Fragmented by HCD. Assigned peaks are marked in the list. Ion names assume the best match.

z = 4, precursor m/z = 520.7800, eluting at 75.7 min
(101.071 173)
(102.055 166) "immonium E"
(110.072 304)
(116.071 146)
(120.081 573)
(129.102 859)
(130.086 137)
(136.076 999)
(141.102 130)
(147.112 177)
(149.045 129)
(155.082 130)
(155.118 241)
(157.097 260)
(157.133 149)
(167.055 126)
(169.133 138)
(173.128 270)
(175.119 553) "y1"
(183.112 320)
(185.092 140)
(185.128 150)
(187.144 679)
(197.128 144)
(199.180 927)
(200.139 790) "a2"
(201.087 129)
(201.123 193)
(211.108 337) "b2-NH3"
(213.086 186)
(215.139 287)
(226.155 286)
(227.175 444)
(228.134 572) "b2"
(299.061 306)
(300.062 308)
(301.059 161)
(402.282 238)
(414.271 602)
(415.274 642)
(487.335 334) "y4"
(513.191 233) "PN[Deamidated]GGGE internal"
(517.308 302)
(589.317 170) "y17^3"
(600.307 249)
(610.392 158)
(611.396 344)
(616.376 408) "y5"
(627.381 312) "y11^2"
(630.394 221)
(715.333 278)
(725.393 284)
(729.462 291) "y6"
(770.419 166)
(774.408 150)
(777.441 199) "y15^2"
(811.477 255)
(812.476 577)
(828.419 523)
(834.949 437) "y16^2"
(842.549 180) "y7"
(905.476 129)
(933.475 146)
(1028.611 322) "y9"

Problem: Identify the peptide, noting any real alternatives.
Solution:
1. NLSPN[Deamidated]GGGEPKGELLEAIKR (confidence 99%)